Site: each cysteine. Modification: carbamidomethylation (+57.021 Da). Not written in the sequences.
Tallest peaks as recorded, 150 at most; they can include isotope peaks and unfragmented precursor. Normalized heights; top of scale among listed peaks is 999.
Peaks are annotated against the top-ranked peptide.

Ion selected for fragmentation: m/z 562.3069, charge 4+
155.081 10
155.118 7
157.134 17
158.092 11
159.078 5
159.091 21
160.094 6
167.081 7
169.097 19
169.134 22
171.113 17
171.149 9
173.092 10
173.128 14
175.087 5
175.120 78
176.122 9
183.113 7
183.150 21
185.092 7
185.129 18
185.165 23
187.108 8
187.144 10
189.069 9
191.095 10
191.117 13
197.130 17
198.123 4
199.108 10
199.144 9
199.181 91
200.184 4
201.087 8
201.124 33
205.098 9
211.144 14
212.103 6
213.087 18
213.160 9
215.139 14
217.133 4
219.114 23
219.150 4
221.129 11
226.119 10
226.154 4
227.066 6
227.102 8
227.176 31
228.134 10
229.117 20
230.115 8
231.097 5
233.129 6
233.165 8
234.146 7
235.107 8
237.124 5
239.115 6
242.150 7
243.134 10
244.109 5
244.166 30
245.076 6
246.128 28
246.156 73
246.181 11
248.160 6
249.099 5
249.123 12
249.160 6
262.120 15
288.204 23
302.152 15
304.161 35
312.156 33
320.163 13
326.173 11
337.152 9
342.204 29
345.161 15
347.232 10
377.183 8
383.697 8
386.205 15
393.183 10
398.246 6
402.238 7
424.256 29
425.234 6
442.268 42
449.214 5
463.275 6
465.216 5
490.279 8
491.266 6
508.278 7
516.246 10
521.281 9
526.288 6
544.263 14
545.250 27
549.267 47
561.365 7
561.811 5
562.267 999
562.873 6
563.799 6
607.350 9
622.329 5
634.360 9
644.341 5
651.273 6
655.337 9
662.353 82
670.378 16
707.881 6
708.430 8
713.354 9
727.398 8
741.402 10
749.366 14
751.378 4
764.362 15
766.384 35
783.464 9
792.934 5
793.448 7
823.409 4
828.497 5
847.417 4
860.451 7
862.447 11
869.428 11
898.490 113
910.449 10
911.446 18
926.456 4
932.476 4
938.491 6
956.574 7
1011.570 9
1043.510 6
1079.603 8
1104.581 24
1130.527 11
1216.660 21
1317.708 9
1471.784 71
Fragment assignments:
- 246.181: y2 +VK
- 347.232: y3 +T
- 708.430: y6 +FTL
- 1079.603: y9 +EEI
- 1216.660: y10 +H
- 1317.708: y11 +T
- 707.881: y12²⁺ +P
- 1471.784: y13 +G
- 491.266: y13³⁺
- 792.934: y14²⁺ +L
- 386.205: b4
- 549.267: b5 +Y
- 662.353: b6 +L
- 713.354: b13²⁺
- 169.097: b2-NH3
- 185.092: b4-NH3²⁺
- 644.341: b6-H2O
- 634.360: a6
Matches:
  KGAEYLLGPTHEEIFTLTVK, probability 0.99
Modifications: none | Chemical formula: C104H164N24O31 | Theoretical neutral mass: 2245.1994 Da | Precursor mass error: -0.4 ppm | Explained intensity: 11% | Bond coverage: 12 of 19 | Neutral mass: 2245.198 Da

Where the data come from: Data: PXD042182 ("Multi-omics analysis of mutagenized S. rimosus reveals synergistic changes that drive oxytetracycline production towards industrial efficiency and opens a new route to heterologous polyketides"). The sample material stems from Streptomyces rimosus subsp. rimosus. Recorded for this sample: material: cells. Digestion was done with trypsin. The experiment used Q Exactive HF as its mass spectrometer. The peak lists were processed by MaxQuant, which moves fragments of known charge to their 1+ m/z.